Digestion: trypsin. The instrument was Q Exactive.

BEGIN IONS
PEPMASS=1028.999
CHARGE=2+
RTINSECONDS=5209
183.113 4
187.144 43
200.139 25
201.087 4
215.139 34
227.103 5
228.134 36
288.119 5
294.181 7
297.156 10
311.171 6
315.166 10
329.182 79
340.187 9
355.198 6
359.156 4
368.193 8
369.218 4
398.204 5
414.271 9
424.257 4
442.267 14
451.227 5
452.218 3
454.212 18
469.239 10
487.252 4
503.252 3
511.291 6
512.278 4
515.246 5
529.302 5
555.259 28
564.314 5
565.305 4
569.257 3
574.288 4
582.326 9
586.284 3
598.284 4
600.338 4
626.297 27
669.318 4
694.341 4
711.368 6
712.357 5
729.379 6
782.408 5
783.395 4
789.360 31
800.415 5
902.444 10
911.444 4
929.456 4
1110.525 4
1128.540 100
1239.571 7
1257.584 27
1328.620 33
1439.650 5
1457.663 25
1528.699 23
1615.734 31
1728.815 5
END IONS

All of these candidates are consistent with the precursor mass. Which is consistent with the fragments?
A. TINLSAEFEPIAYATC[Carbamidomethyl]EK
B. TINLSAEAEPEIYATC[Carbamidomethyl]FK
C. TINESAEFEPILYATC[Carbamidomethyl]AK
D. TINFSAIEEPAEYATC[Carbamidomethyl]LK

Candidate B. b and y ion matches: 11 for A, 21 for B, 3 for C and 3 for D.

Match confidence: 99%
Assigned peaks:
- 294.181: y2 +FK
- 454.212: y3 +C[Carbamidomethyl]
- 555.259: y4 +T
- 626.297: y5 +A
- 789.360: y6 +Y
- 902.444: y7 +I
- 1128.540: y9 +PE
- 1257.584: y10 +E
- 1328.620: y11 +A
- 1457.663: y12 +E
- 1528.699: y13 +A
- 1615.734: y14 +S
- 1728.815: y15 +L
- 215.139: b2 +TI
- 329.182: b3 +N
- 442.267: b4 +L
- 529.302: b5 +S
- 600.338: b6 +A
- 729.379: b7 +E
- 800.415: b8 +A
- 929.456: b9 +E
- 1110.525: y9-H2O
- 1239.571: y10-H2O
- 1439.650: y12-H2O
- 311.171: b3-H2O
- 424.257: b4-H2O
- 511.291: b5-H2O
- 582.326: b6-H2O
- 711.368: b7-H2O
- 712.357: b7-NH3
- 782.408: b8-H2O
- 783.395: b8-NH3
- 911.444: b9-H2O
- 187.144: a2
- 414.271: a4
- 200.139: int IN-CO
- 201.087: int AE
- 227.103: int EP
- 228.134: int IN
- 288.119: int SAE
- 297.156: int NLS-H2O
- 315.166: int NLS
- 340.187: int PEI
- 359.156: int SAEA
- 503.252: int PEIY
- 574.288: int PEIYA